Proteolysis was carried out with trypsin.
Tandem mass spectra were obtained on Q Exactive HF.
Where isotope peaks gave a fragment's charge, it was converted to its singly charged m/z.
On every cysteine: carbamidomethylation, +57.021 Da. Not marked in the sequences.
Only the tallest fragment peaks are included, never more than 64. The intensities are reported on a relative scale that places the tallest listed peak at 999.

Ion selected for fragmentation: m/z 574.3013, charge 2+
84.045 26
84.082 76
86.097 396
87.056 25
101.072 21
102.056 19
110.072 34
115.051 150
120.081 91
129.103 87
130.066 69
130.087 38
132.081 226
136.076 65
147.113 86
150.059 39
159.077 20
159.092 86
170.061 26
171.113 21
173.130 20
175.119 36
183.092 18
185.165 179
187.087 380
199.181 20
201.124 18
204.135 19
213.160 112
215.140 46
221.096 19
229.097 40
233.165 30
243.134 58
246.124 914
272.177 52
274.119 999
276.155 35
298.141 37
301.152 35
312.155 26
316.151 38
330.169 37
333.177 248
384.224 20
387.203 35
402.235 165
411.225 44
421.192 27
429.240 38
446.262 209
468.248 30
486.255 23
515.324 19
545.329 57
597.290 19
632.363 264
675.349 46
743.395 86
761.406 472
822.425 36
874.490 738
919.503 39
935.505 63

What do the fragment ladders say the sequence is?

The neutral mass of the precursor (m/z 574.3013, 2+) is 1146.588 Da.

From the C-terminus, the y series, with water plus one proton (19.018) as its origin:
y1 147.113: +128.095 = K
y2 276.155: +129.042 = E
y3 333.177: +57.022 = G
y4 446.262: +113.085 = L/I
y5 545.329: +99.067 = V
y6 632.363: +87.034 = S
y7 761.406: +129.043 = E
y8 874.490: +113.084 = L/I
Final y -> MH+: 273.11 = a mass that would fit C(+57.02) + L/I, or S + W

b ladder, starting at 1.007 for a proton, read from the N-terminus:
b2 274.119: +273.112 = a mass that would fit C(+57.02) + L/I, or S + W
b3 387.203: +113.084 = L/I

These singly charged ions give only part of the sequence: [gap 273.112]LESVLGEK. Any L could be I.

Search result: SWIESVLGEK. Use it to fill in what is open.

SW weighs 273.111, for the gap of 273.112.
Calculated mass 1146.592 Da; observed 1146.588 Da.

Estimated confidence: very high, 99%
Peak labels: [(147.113, "y1"), (276.155, "y2"), (333.177, "y3"), (446.262, "y4"), (545.329, "y5"), (632.363, "y6"), (761.406, "y7"), (874.490, "y8"), (274.119, "b2"), (387.203, "b3"), (129.103, "y1-H2O"), (130.087, "y1-NH3"), (316.151, "y3-NH3"), (429.240, "y4-NH3"), (743.395, "y7-H2O"), (246.124, "a2"), (171.113, "int. LG"), (185.165, "int. VL-CO"), (213.160, "int. VL"), (215.140, "int. IE-CO"), (243.134, "int. IE"), (312.155, "int. IES-H2O"), (330.169, "int. IES"), (84.045, "imm E-H2O"), (84.082, "imm K-NH3"), (86.097, "imm L/I"), (102.056, "imm E"), (159.092, "imm W")]